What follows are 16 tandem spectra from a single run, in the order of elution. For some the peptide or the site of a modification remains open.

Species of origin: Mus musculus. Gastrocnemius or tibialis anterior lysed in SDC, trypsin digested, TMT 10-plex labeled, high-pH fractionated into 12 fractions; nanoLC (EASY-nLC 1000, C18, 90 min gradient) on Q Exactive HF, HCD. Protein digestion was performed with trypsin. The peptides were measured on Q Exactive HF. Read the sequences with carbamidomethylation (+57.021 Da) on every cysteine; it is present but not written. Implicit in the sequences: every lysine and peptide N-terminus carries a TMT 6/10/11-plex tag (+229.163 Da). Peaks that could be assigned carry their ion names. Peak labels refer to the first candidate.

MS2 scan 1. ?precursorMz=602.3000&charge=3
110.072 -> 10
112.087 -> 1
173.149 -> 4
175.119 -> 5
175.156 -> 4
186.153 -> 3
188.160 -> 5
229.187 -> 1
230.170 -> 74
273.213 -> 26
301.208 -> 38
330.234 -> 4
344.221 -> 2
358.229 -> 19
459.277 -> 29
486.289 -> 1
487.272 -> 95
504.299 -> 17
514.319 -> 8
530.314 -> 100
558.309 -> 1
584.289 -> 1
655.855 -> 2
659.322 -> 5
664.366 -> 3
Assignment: no confident match

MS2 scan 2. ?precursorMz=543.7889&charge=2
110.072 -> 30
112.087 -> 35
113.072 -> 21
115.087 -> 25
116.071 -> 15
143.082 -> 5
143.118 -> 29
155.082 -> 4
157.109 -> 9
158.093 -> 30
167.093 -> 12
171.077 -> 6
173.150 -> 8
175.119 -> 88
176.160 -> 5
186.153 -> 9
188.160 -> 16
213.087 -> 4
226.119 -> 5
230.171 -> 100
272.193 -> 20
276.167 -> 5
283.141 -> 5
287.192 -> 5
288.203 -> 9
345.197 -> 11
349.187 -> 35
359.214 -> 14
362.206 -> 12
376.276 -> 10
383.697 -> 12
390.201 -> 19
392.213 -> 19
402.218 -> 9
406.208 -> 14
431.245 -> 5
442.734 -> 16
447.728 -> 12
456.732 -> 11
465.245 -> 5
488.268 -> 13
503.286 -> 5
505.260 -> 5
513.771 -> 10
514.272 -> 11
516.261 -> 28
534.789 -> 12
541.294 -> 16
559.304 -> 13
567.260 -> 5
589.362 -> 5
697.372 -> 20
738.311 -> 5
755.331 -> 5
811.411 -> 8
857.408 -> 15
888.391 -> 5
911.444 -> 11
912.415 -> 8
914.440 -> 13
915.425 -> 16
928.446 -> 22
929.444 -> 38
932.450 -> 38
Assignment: no reliable match

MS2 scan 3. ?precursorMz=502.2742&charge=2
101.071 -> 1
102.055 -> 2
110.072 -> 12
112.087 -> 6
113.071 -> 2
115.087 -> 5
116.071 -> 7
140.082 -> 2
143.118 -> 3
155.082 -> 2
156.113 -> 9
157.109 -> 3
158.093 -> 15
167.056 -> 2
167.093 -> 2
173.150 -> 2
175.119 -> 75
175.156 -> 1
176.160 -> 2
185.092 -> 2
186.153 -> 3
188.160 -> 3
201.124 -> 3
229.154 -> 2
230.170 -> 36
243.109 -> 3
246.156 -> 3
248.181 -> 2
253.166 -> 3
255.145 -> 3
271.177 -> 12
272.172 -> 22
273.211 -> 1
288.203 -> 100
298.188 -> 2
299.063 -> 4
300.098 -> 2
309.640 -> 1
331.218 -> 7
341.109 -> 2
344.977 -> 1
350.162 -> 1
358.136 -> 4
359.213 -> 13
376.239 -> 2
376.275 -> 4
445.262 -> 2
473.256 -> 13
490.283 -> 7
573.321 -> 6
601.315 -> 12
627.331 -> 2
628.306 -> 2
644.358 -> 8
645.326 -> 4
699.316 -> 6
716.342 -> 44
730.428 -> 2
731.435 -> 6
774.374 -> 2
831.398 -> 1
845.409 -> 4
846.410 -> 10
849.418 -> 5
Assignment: no reliable match

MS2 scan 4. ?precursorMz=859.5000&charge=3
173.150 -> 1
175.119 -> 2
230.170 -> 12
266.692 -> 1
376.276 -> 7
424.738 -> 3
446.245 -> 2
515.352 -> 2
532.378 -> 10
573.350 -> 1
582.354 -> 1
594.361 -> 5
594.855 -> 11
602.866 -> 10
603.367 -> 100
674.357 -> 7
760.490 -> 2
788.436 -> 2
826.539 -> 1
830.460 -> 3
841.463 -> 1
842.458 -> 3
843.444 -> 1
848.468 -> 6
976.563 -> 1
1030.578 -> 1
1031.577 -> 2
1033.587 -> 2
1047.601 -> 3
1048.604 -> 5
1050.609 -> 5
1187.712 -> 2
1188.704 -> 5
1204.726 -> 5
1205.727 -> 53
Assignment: no reliable match

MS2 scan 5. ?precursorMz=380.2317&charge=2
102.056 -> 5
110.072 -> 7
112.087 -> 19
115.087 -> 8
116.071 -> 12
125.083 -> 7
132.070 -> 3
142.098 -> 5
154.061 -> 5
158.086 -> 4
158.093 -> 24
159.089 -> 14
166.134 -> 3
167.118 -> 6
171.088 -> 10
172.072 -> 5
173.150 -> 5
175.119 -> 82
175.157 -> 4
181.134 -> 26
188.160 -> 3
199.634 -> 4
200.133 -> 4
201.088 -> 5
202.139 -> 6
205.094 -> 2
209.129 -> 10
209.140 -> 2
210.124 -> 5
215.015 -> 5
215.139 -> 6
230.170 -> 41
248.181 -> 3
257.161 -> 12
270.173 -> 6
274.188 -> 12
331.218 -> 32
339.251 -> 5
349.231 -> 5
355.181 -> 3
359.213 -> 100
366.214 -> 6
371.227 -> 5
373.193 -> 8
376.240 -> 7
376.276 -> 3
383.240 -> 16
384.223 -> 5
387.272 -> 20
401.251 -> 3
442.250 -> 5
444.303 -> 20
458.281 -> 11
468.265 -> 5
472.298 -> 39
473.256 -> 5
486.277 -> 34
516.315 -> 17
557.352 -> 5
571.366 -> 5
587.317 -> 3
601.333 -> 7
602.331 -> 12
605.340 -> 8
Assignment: unassigned

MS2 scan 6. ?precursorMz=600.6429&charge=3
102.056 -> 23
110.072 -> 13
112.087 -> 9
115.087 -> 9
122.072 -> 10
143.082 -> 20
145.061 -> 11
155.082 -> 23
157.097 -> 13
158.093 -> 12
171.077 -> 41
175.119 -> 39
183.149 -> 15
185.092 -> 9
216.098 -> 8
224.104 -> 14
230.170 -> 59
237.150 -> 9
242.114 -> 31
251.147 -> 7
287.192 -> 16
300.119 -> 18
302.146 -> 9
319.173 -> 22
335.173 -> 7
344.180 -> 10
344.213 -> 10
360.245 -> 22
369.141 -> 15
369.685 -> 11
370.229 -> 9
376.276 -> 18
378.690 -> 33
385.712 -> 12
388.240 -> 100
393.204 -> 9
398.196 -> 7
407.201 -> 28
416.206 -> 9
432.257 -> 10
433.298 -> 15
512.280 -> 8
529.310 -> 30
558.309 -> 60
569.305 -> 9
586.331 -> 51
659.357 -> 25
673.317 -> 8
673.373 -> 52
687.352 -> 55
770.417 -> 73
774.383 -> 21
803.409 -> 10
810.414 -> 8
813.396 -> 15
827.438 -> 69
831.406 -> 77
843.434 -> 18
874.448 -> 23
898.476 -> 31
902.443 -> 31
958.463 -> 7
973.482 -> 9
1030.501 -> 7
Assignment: unassigned

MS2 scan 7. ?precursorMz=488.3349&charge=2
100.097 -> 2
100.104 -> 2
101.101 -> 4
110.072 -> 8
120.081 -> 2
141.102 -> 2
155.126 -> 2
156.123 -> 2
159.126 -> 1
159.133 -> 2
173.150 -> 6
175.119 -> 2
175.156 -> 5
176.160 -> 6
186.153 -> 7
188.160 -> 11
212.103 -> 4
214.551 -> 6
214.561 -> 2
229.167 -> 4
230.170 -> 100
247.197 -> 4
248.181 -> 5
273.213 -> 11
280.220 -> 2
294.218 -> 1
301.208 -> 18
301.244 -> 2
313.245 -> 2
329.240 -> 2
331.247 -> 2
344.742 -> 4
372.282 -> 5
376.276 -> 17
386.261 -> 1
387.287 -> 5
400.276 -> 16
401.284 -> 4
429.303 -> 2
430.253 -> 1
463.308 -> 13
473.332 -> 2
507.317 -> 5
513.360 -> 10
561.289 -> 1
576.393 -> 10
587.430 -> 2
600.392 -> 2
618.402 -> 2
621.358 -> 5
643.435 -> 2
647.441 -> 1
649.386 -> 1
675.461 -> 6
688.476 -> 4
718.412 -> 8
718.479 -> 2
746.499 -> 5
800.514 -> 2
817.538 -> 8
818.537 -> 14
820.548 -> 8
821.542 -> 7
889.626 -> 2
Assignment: no peptide assigned

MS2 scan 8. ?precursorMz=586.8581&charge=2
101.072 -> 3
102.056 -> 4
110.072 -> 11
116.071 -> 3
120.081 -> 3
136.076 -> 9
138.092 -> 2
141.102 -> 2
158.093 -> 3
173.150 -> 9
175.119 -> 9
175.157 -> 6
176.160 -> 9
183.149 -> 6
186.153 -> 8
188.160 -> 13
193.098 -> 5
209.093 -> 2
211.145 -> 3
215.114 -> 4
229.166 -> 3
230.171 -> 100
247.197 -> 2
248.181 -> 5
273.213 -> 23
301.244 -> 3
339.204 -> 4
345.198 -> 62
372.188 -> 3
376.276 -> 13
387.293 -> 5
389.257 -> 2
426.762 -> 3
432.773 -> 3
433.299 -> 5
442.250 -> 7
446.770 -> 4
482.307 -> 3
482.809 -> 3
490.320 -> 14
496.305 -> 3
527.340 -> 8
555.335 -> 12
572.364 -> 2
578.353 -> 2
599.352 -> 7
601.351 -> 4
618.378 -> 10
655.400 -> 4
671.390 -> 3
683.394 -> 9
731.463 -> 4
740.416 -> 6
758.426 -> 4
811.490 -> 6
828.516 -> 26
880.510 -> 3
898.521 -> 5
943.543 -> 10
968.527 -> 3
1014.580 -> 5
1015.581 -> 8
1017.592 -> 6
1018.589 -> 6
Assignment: not identified

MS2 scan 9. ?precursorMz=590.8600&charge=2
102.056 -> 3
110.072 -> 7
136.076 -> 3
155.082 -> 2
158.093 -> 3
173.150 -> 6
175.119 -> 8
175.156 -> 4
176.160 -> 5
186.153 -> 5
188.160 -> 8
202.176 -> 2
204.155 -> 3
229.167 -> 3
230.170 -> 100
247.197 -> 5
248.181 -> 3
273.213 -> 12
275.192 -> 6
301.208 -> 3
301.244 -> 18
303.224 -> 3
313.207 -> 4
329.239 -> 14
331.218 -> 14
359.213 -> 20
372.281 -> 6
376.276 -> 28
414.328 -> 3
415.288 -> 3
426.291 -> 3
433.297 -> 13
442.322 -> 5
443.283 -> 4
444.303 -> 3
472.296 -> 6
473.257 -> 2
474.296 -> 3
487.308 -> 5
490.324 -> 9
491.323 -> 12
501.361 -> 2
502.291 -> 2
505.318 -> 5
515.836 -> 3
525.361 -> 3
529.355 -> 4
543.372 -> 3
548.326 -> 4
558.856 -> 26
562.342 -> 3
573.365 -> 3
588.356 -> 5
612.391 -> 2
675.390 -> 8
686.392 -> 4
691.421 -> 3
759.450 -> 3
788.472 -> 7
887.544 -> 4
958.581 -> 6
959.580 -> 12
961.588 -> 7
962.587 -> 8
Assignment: unknown

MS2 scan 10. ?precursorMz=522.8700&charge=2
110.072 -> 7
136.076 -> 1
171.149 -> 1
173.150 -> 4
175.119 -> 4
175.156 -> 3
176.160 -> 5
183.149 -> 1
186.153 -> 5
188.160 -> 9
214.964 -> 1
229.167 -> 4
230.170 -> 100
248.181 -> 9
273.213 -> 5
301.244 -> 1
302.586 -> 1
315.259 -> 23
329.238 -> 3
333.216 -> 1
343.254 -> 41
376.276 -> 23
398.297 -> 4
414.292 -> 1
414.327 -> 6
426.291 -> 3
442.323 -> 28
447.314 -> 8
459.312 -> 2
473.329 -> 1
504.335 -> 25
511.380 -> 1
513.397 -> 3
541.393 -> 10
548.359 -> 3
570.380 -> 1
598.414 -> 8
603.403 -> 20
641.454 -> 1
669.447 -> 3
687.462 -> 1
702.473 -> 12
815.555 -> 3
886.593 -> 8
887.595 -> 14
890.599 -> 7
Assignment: no confident match

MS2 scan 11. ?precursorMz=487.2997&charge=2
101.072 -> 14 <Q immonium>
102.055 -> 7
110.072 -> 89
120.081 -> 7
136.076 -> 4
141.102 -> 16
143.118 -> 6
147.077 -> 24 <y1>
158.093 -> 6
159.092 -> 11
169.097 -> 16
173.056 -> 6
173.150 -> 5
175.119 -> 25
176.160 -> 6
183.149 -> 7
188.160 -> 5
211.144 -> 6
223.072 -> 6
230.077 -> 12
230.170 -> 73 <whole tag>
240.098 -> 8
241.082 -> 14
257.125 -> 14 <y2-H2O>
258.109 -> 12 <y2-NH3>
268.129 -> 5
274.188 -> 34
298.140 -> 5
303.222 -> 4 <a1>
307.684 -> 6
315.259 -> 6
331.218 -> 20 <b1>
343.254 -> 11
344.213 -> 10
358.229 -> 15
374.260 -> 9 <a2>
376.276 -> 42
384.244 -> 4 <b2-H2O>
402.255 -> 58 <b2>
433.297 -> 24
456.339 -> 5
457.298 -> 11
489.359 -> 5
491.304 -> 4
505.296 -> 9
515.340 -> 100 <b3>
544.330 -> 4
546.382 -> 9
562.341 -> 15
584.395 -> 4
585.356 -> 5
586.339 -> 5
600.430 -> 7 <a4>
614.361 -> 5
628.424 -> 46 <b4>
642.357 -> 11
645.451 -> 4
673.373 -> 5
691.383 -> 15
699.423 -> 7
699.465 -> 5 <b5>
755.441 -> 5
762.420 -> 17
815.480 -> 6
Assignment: TALLAQQ
Conf.: 0.75
Competing matches: something else (0.25)

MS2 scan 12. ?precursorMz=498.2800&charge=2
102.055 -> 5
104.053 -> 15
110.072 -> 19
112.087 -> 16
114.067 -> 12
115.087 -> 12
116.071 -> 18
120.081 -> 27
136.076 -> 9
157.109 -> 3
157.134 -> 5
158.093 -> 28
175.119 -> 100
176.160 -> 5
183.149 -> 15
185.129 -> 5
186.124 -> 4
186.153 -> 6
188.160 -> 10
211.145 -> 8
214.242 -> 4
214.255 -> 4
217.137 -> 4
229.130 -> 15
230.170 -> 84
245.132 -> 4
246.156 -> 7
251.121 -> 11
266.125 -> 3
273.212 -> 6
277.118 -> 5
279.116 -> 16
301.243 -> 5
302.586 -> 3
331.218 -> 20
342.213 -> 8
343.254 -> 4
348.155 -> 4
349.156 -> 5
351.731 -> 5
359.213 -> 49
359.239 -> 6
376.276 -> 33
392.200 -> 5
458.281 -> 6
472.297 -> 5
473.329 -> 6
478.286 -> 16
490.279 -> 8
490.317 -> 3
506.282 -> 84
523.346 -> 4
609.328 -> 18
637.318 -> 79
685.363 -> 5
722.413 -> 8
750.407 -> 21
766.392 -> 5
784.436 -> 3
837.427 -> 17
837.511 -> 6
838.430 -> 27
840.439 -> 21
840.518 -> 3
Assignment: unidentified

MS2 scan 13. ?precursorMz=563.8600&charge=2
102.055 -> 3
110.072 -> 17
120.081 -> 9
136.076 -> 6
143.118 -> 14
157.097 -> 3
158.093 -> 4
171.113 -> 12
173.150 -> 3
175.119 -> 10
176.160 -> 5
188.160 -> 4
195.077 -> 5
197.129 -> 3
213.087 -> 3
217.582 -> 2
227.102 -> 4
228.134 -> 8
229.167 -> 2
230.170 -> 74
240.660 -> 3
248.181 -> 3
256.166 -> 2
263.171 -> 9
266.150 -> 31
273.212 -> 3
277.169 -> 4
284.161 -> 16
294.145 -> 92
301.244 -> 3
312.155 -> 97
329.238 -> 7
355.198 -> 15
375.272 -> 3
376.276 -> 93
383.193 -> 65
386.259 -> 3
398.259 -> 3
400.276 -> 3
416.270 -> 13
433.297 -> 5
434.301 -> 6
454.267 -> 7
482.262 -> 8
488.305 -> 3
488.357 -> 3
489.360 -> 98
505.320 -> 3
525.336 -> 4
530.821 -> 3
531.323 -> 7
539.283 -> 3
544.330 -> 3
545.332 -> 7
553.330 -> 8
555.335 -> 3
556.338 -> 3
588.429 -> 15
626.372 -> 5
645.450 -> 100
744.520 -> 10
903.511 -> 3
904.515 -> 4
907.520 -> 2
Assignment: no reliable match

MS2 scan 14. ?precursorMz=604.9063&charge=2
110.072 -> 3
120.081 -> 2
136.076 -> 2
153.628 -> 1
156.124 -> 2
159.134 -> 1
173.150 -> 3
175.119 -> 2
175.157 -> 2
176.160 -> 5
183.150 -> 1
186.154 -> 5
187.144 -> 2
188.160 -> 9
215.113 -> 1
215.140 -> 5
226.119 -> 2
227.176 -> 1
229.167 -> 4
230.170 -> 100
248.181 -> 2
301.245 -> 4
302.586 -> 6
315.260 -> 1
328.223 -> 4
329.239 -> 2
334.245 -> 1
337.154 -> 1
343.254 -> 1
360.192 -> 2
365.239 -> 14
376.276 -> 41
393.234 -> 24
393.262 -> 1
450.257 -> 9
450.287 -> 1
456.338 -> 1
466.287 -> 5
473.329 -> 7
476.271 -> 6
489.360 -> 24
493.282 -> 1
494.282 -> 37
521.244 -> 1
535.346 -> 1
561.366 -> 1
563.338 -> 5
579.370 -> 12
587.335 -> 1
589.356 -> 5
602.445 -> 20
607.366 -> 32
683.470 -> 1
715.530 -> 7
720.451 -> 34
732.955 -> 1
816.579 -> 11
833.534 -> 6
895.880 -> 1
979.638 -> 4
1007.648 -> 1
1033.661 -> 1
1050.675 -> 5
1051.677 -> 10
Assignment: no reliable match

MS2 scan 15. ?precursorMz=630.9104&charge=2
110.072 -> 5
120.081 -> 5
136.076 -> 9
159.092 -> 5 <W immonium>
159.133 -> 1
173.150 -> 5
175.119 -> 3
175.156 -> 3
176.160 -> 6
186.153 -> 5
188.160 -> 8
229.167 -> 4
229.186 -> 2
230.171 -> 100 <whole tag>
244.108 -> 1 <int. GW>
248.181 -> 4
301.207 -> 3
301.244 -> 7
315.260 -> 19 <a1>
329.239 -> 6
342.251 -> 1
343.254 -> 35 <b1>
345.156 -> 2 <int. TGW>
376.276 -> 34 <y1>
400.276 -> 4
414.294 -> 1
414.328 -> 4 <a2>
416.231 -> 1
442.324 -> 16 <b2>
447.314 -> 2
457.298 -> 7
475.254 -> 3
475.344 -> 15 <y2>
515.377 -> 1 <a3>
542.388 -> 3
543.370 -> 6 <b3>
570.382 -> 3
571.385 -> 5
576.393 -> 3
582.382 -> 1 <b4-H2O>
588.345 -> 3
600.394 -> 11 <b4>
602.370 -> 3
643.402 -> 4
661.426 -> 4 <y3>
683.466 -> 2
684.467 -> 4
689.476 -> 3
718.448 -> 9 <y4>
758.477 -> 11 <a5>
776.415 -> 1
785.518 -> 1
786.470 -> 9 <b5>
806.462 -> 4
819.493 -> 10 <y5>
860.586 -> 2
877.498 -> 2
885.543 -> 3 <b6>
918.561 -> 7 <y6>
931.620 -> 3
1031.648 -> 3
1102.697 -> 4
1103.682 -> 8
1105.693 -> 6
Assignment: LVTGWVK
Conf.: 0.85
Competing matches: something else (0.15)
Calculated monoisotopic mass: 1259.8007 Da; Residues the ladder does not order: none
Likely interfering peptide: VAGILTVK, charge 2, m/z 629.93; its peaks: 400.276 -> b2, 457.298 -> b3, 570.382 -> b4, 576.393 -> y3, 683.466 -> b5, 689.476 -> y4

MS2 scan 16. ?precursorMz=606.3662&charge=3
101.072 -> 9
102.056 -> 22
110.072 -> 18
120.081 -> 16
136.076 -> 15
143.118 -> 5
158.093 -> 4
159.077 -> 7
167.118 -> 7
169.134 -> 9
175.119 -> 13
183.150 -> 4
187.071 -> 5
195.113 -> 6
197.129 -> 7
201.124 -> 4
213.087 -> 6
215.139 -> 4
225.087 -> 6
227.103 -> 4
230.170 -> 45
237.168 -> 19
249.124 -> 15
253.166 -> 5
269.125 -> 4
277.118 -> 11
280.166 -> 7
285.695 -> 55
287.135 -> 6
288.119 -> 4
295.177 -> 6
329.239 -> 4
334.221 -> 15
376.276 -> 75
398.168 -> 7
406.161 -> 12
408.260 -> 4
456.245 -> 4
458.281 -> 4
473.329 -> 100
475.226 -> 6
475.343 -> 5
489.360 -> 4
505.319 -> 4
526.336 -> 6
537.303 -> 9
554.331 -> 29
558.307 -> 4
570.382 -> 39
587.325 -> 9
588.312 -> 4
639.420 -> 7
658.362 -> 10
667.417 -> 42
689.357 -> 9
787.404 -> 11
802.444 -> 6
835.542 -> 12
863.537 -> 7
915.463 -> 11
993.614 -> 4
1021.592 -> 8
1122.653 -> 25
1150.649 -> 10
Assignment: no reliable match